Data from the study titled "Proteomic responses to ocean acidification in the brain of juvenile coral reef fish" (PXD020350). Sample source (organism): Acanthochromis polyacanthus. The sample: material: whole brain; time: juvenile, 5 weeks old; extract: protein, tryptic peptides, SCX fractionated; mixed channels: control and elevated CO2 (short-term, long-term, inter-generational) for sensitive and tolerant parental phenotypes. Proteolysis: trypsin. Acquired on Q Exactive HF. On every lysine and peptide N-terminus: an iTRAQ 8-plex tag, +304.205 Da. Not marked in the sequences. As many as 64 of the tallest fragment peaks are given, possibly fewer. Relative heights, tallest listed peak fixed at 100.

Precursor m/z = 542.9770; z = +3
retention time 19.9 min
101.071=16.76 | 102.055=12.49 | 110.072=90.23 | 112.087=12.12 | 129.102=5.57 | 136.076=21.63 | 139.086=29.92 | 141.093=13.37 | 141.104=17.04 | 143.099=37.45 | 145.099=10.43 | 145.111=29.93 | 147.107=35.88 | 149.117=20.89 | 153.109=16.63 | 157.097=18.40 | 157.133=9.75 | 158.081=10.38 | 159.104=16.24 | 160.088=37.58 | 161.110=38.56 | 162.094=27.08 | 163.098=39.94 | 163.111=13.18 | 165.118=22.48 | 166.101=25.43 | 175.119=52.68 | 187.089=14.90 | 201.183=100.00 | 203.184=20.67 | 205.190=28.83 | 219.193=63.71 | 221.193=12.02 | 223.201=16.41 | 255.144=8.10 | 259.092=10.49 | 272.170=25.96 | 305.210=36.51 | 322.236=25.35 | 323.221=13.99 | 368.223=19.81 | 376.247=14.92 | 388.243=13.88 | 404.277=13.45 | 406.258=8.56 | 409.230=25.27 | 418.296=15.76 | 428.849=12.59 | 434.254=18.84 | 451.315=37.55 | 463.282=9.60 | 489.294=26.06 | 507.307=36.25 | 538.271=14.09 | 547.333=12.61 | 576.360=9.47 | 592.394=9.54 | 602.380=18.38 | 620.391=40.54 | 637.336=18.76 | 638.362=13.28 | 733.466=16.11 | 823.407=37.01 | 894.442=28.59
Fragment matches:
- y1 +R, 175.12
- y2 +P, 272.17
- y3 +H, 409.23
- y4 +E, 538.27
- y5 +V, 637.34
- y7 +GE, 823.41
- y8 +A, 894.44
- b1 +T, 406.26
- b2 +T, 507.31
- b3 +L, 620.39
- b4 +L, 733.47
- y2-NH3, 255.14
- b2-H2O, 489.29
- b3-H2O, 602.38
- a3, 592.39
- Imm-E, 102.06
- Imm-H, 110.07
- Imm-R-NH3, 112.09
- tag ion, 305.21
Possible peptides: {"TTLLAGEVEHPR": "99%"}
PTMs: only the fixed ones
Precursor mass error: +2.9 ppm
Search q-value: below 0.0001
Order taken from the database: G6-E7